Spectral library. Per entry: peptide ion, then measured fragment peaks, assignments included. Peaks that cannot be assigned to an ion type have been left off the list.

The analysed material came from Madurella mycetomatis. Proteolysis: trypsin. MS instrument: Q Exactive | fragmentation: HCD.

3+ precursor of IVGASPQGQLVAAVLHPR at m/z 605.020
157.098 / 9 = VG internal, 158.092 / 6 = y1-NH3, 159.076 / 5 = AS internal, 175.119 / 34 = y1, 185.093 / 7 = SP internal, 185.165 / 82 = a2, 186.087 / 8 = QG internal, 198.124 / 6 = PQ-CO internal
213.160 / 23 = b2, 223.155 / 14 = LH-CO internal, 226.118 / 41 = PQ internal, 228.133 / 10 = VGA internal, 251.150 / 18 = LH internal, 255.144 / 16 = y2-NH3, 270.182 / 12 = b3, 272.173 / 35 = y2
283.140 / 14 = PQG internal, 409.229 / 31 = y3, 411.200 / 18 = PQGQ internal, 522.316 / 19 = y4, 524.282 / 10 = PQGQL internal, 621.382 / 17 = y5, 692.423 / 28 = y6, 763.460 / 100 = y7
838.439 / 9 = b9, 862.528 / 69 = y8, 975.601 / 41 = y9, 1160.703 / 35 = y11, 1288.746 / 9 = y12
Estimated probability: 99%